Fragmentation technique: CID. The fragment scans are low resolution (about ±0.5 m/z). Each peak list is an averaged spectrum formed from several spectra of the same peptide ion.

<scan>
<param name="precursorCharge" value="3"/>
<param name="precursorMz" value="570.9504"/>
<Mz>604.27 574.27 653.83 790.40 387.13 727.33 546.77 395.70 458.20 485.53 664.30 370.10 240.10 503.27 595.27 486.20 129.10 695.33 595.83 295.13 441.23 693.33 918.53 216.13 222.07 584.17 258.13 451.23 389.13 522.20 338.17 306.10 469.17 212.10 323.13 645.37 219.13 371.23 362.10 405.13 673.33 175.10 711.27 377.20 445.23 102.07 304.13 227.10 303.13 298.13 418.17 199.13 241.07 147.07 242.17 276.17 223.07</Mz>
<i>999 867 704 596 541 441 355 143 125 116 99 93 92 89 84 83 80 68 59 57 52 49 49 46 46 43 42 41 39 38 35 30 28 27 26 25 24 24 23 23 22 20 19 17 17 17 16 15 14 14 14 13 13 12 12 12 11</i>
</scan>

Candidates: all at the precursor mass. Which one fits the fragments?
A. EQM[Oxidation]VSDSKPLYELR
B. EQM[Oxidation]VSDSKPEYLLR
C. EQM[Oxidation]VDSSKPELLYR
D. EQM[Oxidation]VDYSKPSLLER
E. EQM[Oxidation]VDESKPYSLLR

C, sequence EQM[Oxidation]VDSSKPELLYR. The matched b and y ions number 11 for A, 12 for B, 15 for C, 8 for D and 7 for E.

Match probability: 0.99
Fragment matches: 604.27 is y10++, 574.27 is b10++, 653.83 is y11++, 790.40 is y6+, 387.13 is b3-H2O+, 727.33 is y12++, 546.77 is y9++, 395.70 is y6++, 485.53 is y12+++, 240.10 is b2-H2O+, 503.27 is y8++, 595.27 is y10-H2O++, 486.20 is b4-H2O+, 693.33 is y5+, 918.53 is y7+, 258.13 is b2+, 451.23 is y3+, 338.17 is y2+, 405.13 is b3+